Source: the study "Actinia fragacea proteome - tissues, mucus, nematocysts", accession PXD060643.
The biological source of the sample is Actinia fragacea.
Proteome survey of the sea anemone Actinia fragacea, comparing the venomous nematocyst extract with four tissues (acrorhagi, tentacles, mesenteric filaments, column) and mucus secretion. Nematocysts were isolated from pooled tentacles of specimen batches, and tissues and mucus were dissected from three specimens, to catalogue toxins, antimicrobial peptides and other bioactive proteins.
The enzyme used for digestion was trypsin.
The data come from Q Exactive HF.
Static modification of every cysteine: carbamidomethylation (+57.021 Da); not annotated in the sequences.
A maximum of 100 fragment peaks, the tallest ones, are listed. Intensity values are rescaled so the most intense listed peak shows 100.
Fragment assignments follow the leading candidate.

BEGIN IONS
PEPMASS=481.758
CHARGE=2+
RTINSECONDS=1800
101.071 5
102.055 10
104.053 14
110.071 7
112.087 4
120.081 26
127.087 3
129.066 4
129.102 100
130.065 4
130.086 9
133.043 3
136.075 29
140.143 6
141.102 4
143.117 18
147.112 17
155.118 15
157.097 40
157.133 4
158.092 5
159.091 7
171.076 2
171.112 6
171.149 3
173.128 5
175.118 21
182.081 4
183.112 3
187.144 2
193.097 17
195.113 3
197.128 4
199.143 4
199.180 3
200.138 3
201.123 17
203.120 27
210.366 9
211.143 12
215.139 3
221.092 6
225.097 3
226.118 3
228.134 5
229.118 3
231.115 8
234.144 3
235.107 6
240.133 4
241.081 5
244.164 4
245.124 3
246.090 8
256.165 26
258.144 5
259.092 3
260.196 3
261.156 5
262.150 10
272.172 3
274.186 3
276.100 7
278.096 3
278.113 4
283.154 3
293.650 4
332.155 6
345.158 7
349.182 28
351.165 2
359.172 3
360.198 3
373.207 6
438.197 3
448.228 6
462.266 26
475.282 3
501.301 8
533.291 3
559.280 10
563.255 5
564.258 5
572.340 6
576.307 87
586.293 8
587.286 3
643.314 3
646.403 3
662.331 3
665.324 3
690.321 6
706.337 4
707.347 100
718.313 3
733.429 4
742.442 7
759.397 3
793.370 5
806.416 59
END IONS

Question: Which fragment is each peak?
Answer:
y1 +R	175.118
y2 +S	262.150
y3 +S	349.182
y4 +I	462.266
y5 +N	576.307
y6 +M	707.347
y7 +V	806.416
b2 +GV	157.097
b3 +V	256.165
y1-NH3	158.092
y2-NH3	245.124
y3-NH3	332.155
y5-NH3	559.280
y6-NH3	690.321
a2	129.102
internal VV-CO	171.149
internal IS-CO	173.128
internal IS-H2O	183.112
internal VV	199.143
internal NI-CO	200.138
internal IS	201.123
internal VM-CO	203.120
internal NI	228.134
internal VM	231.115
internal MN	246.090
internal VMN	345.158
internal MNI	359.172
imm. M	104.053
imm. R-NH3	112.087

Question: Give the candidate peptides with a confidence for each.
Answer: GVVMNISSR
Conf.: secure, 99%